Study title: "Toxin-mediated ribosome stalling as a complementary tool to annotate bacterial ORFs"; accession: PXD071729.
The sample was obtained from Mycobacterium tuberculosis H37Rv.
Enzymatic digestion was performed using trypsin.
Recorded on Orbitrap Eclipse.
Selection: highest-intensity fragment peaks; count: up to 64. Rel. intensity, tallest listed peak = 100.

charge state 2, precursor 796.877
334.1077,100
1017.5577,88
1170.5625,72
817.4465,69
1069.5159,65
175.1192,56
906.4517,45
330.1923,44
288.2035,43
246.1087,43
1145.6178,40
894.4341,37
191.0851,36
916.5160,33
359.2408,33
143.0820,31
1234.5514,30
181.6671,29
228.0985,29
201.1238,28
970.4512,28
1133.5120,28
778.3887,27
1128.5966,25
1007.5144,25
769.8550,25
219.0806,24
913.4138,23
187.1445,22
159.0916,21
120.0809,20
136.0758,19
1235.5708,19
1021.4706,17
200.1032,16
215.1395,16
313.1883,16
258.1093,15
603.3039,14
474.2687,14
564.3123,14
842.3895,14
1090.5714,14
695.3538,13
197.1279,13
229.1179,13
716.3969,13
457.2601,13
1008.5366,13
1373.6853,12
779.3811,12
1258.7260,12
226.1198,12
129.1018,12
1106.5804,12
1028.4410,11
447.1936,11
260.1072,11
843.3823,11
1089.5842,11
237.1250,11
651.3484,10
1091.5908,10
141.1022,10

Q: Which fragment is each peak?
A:
y1 +R 175.1192
y2 +L 288.2035
y4 +FE 564.3123
y5 +M 695.3538
y6 +M[+15.9949] 842.3895
y7 +Q 970.4512
y8 +Y 1133.5120
y9 +T 1234.5514
b3 +SGT 246.1087
y6-CH4SO 778.3887
y7-CH4SO 906.4517
y8-CH4SO 1069.5159
y9-CH4SO 1170.5625
b3-H2O 228.0985
immonium F 120.0809
immonium Y 136.0758

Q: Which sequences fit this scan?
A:
#1 SGTLTYQM[+15.9949]MFELR	very high

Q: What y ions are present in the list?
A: y1, y2, y4, y5, y6, y7, y8 and y9.

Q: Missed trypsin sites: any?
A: Count: 0.